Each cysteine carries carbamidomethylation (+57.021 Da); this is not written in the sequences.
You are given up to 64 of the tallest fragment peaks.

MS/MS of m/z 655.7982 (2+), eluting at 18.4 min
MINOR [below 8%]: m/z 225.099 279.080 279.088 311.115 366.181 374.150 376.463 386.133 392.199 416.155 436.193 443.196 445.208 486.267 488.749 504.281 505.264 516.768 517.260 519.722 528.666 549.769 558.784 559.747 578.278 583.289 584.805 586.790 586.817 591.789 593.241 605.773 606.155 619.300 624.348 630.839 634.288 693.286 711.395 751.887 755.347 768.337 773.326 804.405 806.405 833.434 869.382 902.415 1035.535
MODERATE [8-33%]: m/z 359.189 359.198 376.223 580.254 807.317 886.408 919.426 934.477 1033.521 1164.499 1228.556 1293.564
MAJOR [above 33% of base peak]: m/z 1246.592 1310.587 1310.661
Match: M[Oxidation]MLDHYQQTK - 0.60; alternatively MM[Oxidation]LDHYQQTK - 0.35
The site of the modification is ambiguous.
Protein: Aldehyde dehydrogenase (CCNA_03695, A0A0H3CCV8); Taxon: Caulobacter vibrioides; Measured neutral mass: 1309.582 Da
Annotated peaks, taking the likeliest candidate: {"279.080": "b_2", "359.189": "y_3-17", "374.150": "b_3-18", "376.223": "y_3", "443.196": "b_4-64", "486.267": "y_4-18", "504.281": "y_4", "516.768": "y_8^2", "580.254": "b_5-64", "804.405": "y_6", "807.317": "b_6", "902.415": "y_7-17", "919.426": "y_7", "1164.499": "b_9", "1310.587": "precursor"}

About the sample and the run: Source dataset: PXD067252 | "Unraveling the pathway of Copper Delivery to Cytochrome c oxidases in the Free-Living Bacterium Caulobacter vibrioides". This sample is of Caulobacter vibrioides NA1000 origin. The sample: strain: NA1000; material: whole cells. The proteins were cleaved with trypsin. Measurements were performed with timsTOF Pro as the instrument.